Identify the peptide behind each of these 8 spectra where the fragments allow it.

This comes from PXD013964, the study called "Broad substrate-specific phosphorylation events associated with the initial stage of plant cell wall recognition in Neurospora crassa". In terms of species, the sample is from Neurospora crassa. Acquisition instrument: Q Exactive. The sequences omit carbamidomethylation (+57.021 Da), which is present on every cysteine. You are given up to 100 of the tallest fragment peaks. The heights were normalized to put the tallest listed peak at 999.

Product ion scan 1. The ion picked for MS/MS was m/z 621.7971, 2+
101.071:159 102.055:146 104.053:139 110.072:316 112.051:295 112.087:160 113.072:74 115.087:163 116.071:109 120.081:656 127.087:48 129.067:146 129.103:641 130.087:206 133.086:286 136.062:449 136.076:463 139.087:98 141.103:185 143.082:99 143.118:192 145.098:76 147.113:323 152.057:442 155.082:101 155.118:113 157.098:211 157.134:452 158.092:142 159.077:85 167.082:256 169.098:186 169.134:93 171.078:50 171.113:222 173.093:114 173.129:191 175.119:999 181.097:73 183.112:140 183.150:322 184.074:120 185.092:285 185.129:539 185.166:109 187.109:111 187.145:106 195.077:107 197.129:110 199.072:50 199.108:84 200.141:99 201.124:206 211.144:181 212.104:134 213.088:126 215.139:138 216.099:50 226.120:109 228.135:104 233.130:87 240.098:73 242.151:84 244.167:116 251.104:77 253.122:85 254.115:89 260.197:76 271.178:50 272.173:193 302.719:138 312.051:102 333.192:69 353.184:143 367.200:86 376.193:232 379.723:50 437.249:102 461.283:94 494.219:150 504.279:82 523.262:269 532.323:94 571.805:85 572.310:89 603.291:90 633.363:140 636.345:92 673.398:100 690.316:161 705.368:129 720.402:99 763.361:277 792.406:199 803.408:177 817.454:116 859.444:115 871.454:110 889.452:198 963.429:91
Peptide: ALAPSS[Phospho]LFGGSR (prob. 90%); or ALAPS[Phospho]SLFGGSR (prob. 5%)
Chemical formula: C51H84N15O19P
Fragment assignments (top candidate): y1 = 175.12; y4 = 376.19; y5 = 523.26; y6 = 636.35; y9^2+ = 494.22; b2 = 185.13; y1-17 = 158.09; y7-98 = 705.37; y7-98^2+ = 353.18; y8-98 = 792.41; y9-98 = 889.45; b10-18 = 963.43; a2 = 157.13; imm R-17 = 112.09; imm F = 120.08

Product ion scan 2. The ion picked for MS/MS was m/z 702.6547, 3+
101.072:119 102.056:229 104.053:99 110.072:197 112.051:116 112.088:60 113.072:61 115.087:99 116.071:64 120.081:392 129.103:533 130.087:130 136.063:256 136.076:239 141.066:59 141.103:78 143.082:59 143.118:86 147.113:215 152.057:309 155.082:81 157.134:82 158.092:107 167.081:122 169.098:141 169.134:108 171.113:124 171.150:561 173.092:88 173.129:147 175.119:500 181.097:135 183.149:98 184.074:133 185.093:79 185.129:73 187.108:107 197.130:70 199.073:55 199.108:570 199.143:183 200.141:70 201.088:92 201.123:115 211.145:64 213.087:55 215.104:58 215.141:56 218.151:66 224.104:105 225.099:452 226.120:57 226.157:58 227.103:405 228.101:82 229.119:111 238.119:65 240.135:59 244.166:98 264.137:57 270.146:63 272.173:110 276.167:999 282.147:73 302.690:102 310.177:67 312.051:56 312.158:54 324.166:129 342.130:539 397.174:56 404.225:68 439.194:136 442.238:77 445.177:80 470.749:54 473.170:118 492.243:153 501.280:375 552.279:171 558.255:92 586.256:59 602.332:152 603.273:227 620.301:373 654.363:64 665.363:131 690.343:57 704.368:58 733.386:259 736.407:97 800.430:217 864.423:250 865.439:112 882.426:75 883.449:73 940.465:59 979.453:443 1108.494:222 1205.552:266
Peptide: unknown

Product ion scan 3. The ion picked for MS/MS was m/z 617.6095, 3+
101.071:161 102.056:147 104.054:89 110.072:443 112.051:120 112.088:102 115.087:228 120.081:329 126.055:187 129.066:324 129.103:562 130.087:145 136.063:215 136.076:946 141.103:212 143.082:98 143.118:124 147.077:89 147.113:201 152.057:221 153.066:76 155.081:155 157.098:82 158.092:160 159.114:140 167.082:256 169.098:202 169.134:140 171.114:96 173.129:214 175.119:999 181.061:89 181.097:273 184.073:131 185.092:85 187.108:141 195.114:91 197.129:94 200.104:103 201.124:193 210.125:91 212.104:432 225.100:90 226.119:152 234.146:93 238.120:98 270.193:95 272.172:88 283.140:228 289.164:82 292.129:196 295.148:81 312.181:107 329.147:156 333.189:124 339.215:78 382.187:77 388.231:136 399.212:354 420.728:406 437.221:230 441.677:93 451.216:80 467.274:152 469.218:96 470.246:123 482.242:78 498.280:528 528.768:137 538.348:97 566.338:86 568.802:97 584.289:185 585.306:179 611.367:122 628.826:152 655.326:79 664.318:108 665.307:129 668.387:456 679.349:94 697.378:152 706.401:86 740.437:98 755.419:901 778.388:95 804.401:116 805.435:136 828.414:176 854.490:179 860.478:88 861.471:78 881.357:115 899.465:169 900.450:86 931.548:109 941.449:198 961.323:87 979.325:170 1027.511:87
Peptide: ERNS[Phospho]GDNGSVSGIVSHR (prob. 70%); or ERNSGDNGS[Phospho]VSGIVSHR (prob. 25%)
Fragment assignments (top candidate): y1 = 175.12; y2 = 312.18; y3 = 399.21; y4 = 498.28; y5 = 611.37; y6 = 668.39; y7 = 755.42; y8 = 854.49; y1-17 = 158.09; y2-17 = 295.15; b3-18 = 382.19; b4-98 = 469.22; b9-18 = 979.33; a1 = 102.06; imm H = 110.07; imm R-17 = 112.09

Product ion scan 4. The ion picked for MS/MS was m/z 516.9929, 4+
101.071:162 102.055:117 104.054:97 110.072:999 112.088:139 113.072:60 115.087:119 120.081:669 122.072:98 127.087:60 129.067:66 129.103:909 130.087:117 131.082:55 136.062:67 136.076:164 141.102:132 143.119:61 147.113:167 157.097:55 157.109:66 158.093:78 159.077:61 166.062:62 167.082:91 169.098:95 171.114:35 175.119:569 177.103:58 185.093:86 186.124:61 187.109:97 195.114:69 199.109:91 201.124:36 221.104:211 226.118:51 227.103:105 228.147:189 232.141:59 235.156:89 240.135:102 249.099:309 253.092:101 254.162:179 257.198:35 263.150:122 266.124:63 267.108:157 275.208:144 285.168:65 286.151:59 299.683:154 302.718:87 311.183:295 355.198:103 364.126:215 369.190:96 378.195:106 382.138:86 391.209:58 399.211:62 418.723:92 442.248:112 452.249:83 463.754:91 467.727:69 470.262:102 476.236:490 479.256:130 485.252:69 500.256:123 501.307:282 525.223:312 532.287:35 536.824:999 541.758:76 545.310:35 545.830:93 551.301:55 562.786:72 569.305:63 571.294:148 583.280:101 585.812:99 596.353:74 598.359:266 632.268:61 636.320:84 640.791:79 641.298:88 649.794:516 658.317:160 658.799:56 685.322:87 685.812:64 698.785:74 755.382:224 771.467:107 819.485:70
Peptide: REREPS[Phospho]VDMTDAPPEKK (prob. 99%)
Chemical formula: C82H138N25O33PS
Fragment assignments: y1 = 147.11; y2 = 275.21; y4 = 501.31; y5 = 598.36; y5^2+ = 299.68; b2 = 286.15; b3 = 442.25; b4 = 571.29; b8^2+ = 525.22; b11^2+ = 698.79; y1-18 = 129.10; y1-17 = 130.09; y2-18 = 257.20; y9-17^2+ = 500.26; b6-98^2+ = 369.19; b7-98^2+ = 418.72; b8-98^2+ = 476.24; b9-98^2+ = 541.76; b10-18^2+ = 632.27; b11-98^2+ = 649.79; b12-98^2+ = 685.32; internal PEK = 355.20; internal PS[Phospho]V = 364.13; internal PPEK = 452.25; imm E = 102.06; imm M = 104.05; imm R-17 = 112.09; b12-98^2+ M+1 = 685.81

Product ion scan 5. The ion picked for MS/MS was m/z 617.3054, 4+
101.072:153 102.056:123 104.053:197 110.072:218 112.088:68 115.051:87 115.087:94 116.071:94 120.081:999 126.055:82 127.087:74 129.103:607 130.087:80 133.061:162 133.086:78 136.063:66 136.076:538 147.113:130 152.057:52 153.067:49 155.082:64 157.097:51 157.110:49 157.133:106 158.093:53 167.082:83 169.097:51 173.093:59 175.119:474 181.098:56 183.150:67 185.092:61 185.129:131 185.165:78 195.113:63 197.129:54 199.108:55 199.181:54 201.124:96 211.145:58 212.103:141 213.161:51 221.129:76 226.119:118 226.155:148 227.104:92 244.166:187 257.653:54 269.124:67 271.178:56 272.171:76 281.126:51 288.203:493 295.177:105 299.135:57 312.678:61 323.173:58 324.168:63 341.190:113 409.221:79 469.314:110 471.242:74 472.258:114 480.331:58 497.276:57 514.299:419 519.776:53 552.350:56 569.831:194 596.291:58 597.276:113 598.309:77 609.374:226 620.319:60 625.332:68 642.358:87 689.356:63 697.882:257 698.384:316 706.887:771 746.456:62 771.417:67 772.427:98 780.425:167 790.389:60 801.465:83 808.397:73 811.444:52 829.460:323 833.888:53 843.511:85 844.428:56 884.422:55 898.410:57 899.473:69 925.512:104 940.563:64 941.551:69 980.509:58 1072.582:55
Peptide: not identified

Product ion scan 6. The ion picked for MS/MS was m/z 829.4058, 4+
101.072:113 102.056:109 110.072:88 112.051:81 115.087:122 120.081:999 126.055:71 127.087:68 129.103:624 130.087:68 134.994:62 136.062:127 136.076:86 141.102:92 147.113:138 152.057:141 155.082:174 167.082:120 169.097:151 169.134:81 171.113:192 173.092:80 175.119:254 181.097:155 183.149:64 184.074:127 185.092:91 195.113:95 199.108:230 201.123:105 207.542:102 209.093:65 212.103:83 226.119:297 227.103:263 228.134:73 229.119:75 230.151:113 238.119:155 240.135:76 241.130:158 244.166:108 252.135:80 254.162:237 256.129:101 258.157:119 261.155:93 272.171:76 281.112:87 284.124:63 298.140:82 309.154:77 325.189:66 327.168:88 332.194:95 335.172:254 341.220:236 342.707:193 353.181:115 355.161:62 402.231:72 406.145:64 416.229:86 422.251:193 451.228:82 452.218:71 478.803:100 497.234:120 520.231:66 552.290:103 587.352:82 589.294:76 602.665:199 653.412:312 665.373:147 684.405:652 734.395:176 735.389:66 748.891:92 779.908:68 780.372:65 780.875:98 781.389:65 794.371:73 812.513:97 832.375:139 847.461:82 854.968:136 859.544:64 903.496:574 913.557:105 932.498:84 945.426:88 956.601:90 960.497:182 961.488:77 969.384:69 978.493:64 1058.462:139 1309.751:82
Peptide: no peptide assigned

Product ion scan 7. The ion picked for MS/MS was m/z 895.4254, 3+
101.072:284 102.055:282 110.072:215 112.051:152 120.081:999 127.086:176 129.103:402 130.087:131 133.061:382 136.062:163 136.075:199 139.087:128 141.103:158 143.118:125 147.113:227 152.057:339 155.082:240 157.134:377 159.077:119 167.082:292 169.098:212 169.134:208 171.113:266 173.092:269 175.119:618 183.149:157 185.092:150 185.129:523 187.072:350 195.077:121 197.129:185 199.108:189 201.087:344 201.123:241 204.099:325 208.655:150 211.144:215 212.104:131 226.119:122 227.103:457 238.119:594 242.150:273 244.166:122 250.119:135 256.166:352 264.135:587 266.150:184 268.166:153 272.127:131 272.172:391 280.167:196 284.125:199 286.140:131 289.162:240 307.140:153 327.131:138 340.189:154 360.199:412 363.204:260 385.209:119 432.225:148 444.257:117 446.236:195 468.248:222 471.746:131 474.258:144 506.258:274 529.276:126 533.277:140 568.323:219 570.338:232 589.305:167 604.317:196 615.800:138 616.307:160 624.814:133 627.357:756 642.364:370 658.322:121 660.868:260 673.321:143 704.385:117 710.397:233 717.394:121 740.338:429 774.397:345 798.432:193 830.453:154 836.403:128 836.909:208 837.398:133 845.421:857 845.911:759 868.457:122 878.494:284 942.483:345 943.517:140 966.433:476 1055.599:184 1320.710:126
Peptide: LPS[Phospho]PPPAPEIQIGPTS[Phospho]PAM[Oxidation]GPIANR (prob. 90%); or LPS[Phospho]PPPAPEIQIGPT[Phospho]SPAM[Oxidation]GPIANR (prob. 10%)
Chemical formula: C112H184N30O40P2S
Fragment assignments (top candidate): y1 = 175.12; y2 = 289.16; y3 = 360.20; y5 = 570.34; y6 = 627.36; y7 = 774.40; y8 = 845.42; y9 = 942.48; y9^2+ = 471.75; b2 = 211.14; b7 = 740.34; b8 = 837.40; b9 = 966.43; y7-64 = 710.40; y9-64 = 878.49; y10-98^2+ = 506.26; b3-98 = 280.17; b7-98 = 642.36; b9-98 = 868.46; a2 = 183.15; internal PPA = 266.15; internal IGP = 268.17; internal PEI = 340.19; internal PPPA = 363.20; internal PEIQ = 468.25; internal PPPAPE = 589.31; imm Q = 101.07; imm E = 102.06

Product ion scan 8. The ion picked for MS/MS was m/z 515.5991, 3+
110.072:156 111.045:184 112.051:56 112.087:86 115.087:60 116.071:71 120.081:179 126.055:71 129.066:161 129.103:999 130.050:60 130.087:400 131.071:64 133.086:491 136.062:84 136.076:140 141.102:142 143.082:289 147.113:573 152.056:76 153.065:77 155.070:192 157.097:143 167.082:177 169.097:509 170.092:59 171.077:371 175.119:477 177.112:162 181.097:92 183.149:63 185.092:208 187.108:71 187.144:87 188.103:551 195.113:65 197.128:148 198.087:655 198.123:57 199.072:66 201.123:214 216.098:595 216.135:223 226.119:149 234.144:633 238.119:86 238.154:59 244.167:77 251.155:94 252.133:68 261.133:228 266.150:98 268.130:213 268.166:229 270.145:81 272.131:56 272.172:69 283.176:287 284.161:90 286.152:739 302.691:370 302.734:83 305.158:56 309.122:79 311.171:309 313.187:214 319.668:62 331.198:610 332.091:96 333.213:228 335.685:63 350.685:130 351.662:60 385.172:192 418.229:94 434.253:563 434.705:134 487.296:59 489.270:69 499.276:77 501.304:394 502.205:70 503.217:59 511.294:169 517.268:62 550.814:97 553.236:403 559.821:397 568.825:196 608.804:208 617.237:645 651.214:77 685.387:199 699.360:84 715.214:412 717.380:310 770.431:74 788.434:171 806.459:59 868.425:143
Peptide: unknown